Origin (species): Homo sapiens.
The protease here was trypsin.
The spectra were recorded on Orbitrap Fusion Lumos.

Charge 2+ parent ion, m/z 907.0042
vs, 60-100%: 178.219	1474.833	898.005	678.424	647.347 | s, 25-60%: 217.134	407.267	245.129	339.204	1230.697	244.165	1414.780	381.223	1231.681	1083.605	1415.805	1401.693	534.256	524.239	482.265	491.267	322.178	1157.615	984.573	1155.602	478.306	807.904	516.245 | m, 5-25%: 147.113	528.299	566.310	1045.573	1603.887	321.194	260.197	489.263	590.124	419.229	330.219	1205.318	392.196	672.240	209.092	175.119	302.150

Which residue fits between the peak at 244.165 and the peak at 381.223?
The gap equals 137.058 and corresponds to histidine (H), which has a residue mass of 137.059.

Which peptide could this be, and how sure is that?
QPIPFFVETLIFHPK
Probability: 0.99
Competing matches: n/a

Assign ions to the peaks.
147.113 [y1], 209.092 [b2-NH3], 244.165 [y2], 321.194 [b3-H2O], 322.178 [b3-NH3], 339.204 [b3], 381.223 [y3], 392.196 [internal-PFF], 419.229 [b4-NH3], 491.267 [internal-PFFV], 528.299 [y4], 898.005 [p-H2O++], 1083.605 [y9], 1155.602 [b10-NH3], 1230.697 [y10], 1414.780 [b12-H2O], 1474.833 [y12]

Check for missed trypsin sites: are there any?
Zero missed sites.

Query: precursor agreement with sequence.
The error is -2.0 ppm relative to the theoretical m/z of 907.0060.